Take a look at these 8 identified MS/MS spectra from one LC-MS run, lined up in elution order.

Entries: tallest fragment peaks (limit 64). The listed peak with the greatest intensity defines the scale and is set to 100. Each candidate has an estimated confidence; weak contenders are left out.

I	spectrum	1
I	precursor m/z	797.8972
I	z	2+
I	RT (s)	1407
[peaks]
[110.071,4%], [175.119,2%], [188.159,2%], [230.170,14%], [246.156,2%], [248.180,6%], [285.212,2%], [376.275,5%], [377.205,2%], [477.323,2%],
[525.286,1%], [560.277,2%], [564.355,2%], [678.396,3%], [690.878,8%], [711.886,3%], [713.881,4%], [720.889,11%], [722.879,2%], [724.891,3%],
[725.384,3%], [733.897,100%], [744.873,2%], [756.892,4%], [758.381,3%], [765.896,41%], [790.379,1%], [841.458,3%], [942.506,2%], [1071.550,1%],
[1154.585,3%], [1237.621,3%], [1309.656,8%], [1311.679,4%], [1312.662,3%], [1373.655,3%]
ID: [TMT6plex]-M[Oxidation]M[Oxidation]ETYNSTK[TMT6plex]
How sure: 90%
Precursor mass error: +0.9 ppm
Share of listed intensity explained: 30%
Backbone bonds with an ion: 8 of 8
Precursor neutral mass: 1593.780 Da
Interpreted peaks:
230.17 → cleaved tag
376.28 → y1+
377.21 → b1+
477.32 → y2+
564.36 → y3+
678.40 → y4+
765.90 → precursor-CH4SO++
841.46 → y5+
942.51 → y6+
1071.55 → y7+
1154.59 → y8-CH4SO+

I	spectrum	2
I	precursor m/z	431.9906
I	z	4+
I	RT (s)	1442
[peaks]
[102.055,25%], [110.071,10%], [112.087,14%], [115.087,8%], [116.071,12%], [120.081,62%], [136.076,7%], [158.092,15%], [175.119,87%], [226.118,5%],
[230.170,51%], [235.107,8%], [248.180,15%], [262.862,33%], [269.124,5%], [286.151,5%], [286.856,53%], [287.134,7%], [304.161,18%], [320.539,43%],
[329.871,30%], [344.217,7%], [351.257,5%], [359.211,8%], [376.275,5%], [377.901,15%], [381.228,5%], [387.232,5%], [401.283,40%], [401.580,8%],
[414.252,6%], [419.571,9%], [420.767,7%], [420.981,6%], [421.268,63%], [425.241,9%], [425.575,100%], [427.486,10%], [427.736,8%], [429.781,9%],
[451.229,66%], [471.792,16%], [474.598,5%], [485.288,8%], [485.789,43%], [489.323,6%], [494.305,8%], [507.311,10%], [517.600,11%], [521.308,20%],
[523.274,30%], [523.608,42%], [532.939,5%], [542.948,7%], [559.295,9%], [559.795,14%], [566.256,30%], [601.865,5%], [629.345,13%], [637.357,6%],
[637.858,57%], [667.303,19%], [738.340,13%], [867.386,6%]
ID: [TMT6plex]-K[TMT6plex]RDEATDFER
How sure: 99%
Precursor mass error: +4.3 ppm
Share of listed intensity explained: 66%
Backbone bonds with an ion: 7 of 9
Precursor neutral mass: 1723.933 Da
Interpreted peaks:
102.06 → E immonium
112.09 → R-NH3 immonium
120.08 → F immonium
158.09 → y1-NH3+
175.12 → y1+
226.12 → y3++
230.17 → cleaved tag
286.15 → y2-H2O+
286.86 → b3+++
287.13 → y2-NH3+
304.16 → y2+
329.87 → b4+++
387.23 → b6+++
421.27 → b3-NH3++
425.58 → b7+++
427.49 → precursor-H2O++++
427.74 → precursor-NH3++++
429.78 → b3++
451.23 → y3+
474.60 → b8+++
485.79 → b4-NH3++
494.31 → b4++
521.31 → b5-NH3++
566.26 → y4+
629.35 → b7-NH3++
637.86 → b7++
667.30 → y5+
738.34 → y6+
867.39 → y7+

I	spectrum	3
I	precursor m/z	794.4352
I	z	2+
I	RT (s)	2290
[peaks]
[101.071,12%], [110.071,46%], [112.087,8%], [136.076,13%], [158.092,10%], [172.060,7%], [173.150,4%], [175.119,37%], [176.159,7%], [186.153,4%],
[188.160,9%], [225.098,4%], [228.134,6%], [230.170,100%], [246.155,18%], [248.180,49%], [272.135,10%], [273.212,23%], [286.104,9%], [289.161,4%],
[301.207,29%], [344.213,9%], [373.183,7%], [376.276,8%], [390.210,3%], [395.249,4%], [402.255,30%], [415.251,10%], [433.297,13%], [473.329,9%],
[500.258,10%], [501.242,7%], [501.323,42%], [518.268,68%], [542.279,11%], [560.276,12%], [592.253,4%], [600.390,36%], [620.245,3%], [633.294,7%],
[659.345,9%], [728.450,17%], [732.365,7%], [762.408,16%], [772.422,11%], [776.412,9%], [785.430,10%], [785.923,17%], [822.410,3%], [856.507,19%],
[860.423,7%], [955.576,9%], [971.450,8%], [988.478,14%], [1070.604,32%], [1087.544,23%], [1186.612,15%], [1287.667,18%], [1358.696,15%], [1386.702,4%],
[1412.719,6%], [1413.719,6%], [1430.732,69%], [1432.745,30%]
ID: [TMT6plex]-ATVVQQVDQTNR
How sure: 99%
Precursor mass error: -1.3 ppm
Share of listed intensity explained: 61%
Backbone bonds with an ion: 11 of 11
Precursor neutral mass: 1586.856 Da
Interpreted peaks:
101.07 → Q immonium
112.09 → R-NH3 immonium
158.09 → y1-NH3+
175.12 → y1+
228.13 → internal VQ
230.17 → cleaved tag
272.14 → y2-NH3+
273.21 → a1+
289.16 → y2+
301.21 → b1+
373.18 → y3-NH3+
390.21 → y3+
402.26 → b2+
473.33 → a3+
500.26 → y4-H2O+
501.24 → y4-NH3+
501.32 → b3+
518.27 → y4+
600.39 → b4+
633.29 → y5+
728.45 → b5+
732.37 → y6+
785.43 → precursor-H2O++
785.92 → precursor-NH3++
856.51 → b6+
860.42 → y7+
955.58 → b7+
971.45 → y8-NH3+
988.48 → y8+
1070.60 → b8+
1087.54 → y9+
1186.61 → y10+
1287.67 → y11+

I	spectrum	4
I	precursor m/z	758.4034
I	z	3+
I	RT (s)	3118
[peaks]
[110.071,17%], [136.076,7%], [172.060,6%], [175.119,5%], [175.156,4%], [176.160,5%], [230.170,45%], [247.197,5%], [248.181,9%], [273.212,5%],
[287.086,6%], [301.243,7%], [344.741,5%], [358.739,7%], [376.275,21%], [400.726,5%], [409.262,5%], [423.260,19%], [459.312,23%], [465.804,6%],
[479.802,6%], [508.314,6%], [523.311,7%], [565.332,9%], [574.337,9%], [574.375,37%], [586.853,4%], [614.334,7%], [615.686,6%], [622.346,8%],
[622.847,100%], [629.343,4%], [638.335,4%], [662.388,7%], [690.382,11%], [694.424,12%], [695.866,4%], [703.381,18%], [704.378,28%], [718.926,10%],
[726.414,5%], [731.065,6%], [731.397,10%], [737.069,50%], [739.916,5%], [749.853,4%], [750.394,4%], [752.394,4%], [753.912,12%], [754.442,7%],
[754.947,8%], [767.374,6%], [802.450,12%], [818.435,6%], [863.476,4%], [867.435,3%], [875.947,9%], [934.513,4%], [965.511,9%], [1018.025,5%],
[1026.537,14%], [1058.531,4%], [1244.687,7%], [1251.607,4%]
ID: [TMT6plex]-K[TMT6plex]EELGNDYVEDM[Oxidation]K[TMT6plex]
How sure: 99%
Precursor mass error: +0.8 ppm
Share of listed intensity explained: 62%
Backbone bonds with an ion: 11 of 12
Precursor neutral mass: 2272.188 Da
Interpreted peaks:
136.08 → Y immonium
230.17 → cleaved tag
358.74 → b2++
376.28 → y1+
423.26 → b3++
459.31 → y2-CH4SO+
479.80 → b4++
508.31 → b5++
523.31 → y2+
565.33 → b6++
574.34 → y3-CH4SO+
614.33 → b7-NH3++
622.85 → b7++
638.34 → y3+
695.87 → b8-NH3++
703.38 → y4-CH4SO+
704.38 → b8++
737.07 → precursor-CH4SO+++
752.39 → precursor-H2O+++
753.91 → b9++
767.37 → y4+
802.45 → y5-CH4SO+
818.44 → b10++
867.44 → b11-NH3++
875.95 → b11++
965.51 → y6-CH4SO+
1244.69 → b7+
1251.61 → y9-CH4SO+

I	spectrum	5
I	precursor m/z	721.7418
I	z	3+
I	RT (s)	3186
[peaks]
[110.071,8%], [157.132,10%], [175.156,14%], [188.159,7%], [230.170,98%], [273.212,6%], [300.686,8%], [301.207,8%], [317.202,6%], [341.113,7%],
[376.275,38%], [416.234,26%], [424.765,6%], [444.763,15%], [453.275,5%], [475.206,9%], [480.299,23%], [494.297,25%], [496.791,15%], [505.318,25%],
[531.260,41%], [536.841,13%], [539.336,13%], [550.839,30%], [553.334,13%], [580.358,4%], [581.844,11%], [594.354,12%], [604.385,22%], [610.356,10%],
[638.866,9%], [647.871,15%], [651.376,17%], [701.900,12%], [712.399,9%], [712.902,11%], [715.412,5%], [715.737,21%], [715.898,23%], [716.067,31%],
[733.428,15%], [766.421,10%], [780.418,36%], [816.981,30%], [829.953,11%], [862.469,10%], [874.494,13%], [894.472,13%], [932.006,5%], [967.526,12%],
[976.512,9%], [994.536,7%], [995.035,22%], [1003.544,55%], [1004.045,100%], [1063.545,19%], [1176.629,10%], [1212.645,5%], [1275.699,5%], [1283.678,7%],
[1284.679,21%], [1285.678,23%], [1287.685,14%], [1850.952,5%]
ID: [TMT6plex]-ADDK[TMT6plex]VLSNEEVEK[TMT6plex]
How sure: 99%
Precursor mass error: -0.2 ppm
Share of listed intensity explained: 55%
Backbone bonds with an ion: 12 of 12
Precursor neutral mass: 2162.204 Da
Interpreted peaks:
230.17 → cleaved tag
273.21 → a1+
301.21 → b1+
376.28 → y1+
416.23 → b2+
444.76 → b4++
494.30 → b5++
505.32 → y2+
531.26 → b3+
550.84 → b6++
594.35 → b7++
604.39 → y3+
651.38 → b8++
715.41 → y4-H2O+
715.74 → precursor-H2O+++
715.90 → b9++
716.07 → precursor-NH3+++
733.43 → y4+
780.42 → b10++
816.98 → y10++
829.95 → b11++
862.47 → y5+
874.49 → y11++
894.47 → b12++
932.01 → y12++
976.51 → y6+
1063.55 → y7+
1176.63 → y8+
1275.70 → y9+

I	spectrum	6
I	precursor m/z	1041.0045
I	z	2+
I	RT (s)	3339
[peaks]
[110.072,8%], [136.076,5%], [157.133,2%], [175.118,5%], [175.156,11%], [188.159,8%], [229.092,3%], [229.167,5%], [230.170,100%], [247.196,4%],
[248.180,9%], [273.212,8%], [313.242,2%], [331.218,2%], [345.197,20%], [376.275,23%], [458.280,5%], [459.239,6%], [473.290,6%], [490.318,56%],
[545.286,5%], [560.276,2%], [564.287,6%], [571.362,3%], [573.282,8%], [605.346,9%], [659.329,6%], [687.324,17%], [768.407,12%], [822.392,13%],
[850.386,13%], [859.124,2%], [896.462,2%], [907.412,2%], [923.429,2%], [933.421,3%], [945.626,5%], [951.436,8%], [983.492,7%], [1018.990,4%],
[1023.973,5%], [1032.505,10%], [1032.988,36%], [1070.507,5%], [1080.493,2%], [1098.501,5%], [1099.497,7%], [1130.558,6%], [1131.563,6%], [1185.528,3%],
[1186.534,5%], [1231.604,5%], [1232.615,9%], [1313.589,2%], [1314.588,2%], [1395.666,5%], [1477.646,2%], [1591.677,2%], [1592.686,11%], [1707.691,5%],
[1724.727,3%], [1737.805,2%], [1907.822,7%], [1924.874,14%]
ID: [TMT6plex]-DNNNYTFSQYDNK[TMT6plex]
How sure: 99%
Precursor mass error: +2.0 ppm
Share of listed intensity explained: 62%
Backbone bonds with an ion: 12 of 12
Precursor neutral mass: 2079.994 Da
Interpreted peaks:
136.08 → Y immonium
229.09 → internal NN
230.17 → cleaved tag
345.20 → b1+
376.28 → y1+
459.24 → b2+
473.29 → y2-NH3+
490.32 → y2+
545.29 → a3+
573.28 → b3+
605.35 → y3+
659.33 → a4+
687.32 → b4+
768.41 → y4+
822.39 → a5+
850.39 → b5+
896.46 → y5+
933.42 → b6-H2O+
951.44 → b6+
983.49 → y6+
1070.51 → a7+
1080.49 → b7-H2O+
1098.50 → b7+
1130.56 → y7+
1131.56 → y7+ isotope
1185.53 → b8+
1231.60 → y8+
1313.59 → b9+
1314.59 → b9+ isotope
1591.68 → b11+

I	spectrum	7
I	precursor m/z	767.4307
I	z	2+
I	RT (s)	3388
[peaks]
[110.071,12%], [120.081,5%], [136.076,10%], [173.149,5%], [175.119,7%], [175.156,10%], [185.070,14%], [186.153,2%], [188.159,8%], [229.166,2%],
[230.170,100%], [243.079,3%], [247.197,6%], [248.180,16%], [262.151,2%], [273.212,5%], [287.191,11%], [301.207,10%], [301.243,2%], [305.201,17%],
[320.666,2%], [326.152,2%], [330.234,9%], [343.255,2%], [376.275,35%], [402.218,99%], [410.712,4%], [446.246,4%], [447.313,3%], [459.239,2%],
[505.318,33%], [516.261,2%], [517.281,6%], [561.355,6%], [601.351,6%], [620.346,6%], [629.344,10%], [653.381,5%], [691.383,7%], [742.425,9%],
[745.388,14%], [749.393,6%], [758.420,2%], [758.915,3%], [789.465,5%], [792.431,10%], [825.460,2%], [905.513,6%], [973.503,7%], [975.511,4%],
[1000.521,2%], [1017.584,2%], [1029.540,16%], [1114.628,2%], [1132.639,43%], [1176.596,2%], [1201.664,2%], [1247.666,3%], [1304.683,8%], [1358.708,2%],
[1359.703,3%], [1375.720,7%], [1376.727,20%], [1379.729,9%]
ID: [TMT6plex]-SEALDIDNAK[TMT6plex]
How sure: 90%
Precursor mass error: +1.1 ppm
Share of listed intensity explained: 27%
Backbone bonds with an ion: 6 of 9
Precursor neutral mass: 1532.847 Da
Interpreted peaks:
230.17 → cleaved tag
376.28 → y1+
446.25 → b2+
447.31 → y2+
517.28 → b3+
561.36 → y3+
745.39 → b5+
758.42 → precursor-H2O++
758.92 → precursor-NH3++
789.47 → y5+
973.50 → b7+
1017.58 → y7+

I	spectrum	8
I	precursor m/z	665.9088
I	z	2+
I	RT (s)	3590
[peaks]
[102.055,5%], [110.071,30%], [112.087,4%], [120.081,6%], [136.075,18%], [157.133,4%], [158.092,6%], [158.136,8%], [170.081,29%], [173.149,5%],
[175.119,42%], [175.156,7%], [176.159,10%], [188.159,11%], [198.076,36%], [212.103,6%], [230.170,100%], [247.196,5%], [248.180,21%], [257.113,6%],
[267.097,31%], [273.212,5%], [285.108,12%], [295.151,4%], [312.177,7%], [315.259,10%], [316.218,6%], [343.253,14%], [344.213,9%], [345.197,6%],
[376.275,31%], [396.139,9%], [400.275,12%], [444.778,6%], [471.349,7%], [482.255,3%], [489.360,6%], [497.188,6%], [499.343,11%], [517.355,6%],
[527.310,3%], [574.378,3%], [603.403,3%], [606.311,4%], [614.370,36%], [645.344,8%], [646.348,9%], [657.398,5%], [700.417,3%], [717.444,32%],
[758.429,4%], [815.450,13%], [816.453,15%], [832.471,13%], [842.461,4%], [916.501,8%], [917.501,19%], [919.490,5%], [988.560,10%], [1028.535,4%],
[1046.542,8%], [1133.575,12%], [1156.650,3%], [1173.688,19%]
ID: [TMT6plex]-LGVDNNLK[TMT6plex]
How sure: 99%
Precursor mass error: +0.6 ppm
Share of listed intensity explained: 39%
Backbone bonds with an ion: 7 of 7
Precursor neutral mass: 1329.803 Da
Interpreted peaks:
230.17 → cleaved tag
315.26 → a1+
343.25 → b1+
376.28 → y1+
400.28 → b2+
471.35 → a3+
489.36 → y2+
499.34 → b3+
603.40 → y3+
614.37 → b4+
657.40 → precursor-NH3++
700.42 → y4-NH3+
717.44 → y4+
815.45 → y5-NH3+
832.47 → y5+
842.46 → b6+
988.56 → y7+

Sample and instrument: Organism(s): Plasmodium falciparum. The study characterises the rhoptry protein ARO and its interacting protein AIP in Plasmodium falciparum and their role in red blood cell invasion. Proximity biotinylation (DiQ-BioID) was used: parasites expressing PfAIP-2xFKBP-GFP and a mCherry-FRB-BirA* ligase were split into rapalog-treated and untreated cultures, biotinylated proteins were enriched and compared by TMT labelling. Schizont-stage infected erythrocytes purified, lysed; streptavidin pull-down of biotinylated proteins, on-bead trypsin digestion, TMT6plex labelling and pooling; nanoLC C18 (HSS T3), Q Exactive Plus, positive DDA. Sample details: material: schizont-infected erythrocytes; genotype: PfAIP-2xFKBP-GFP with mCherry-FRB-BirA* ligase; extract: streptavidin enrichment of biotinylated proteins; method: TMT labelling, nanoLC-MS/MS Q Exactive Plus, positive DDA; mixed samples: rapalog-treated and untreated. Protein digestion was performed with trypsin.